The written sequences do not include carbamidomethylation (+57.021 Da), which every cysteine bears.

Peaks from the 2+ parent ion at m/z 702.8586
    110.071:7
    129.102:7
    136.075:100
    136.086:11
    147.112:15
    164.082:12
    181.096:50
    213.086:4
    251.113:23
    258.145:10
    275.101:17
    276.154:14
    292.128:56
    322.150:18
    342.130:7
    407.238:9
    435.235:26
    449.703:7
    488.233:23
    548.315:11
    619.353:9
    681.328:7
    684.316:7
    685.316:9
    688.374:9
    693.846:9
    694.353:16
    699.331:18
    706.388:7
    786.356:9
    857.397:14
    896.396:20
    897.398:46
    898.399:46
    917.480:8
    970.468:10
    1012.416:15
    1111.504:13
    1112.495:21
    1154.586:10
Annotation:
y1 147.112
y2 276.154
y4 488.233
y6 699.331
y7 786.356
y8 857.397
y9 970.468
y11 1154.586
b1 164.082
b2 251.113
b3 322.150
b4 435.235
b5 548.315
b6 619.353
b7 706.388
b9 917.480
y1-H2O 129.102
y2-H2O 258.145
y6-H2O 681.328
b7-H2O 688.374
a1 136.086
a4 407.238
precursor-H2O²⁺ 693.846
precursor-NH3²⁺ 694.353
int PD 213.086
int PDE 342.130
Imm-H 110.071
Candidate: [+26.0157]-HSAILASPNPDEK, 0.75; something unlisted, 0.25

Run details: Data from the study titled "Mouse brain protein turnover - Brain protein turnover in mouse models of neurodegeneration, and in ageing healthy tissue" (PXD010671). Derived from Mus musculus. Sample conditions: medium: heavy lysine (13C6-lysine) diet. enzyme=trypsin. Fragmentation: HCD; instrument: Q Exactive.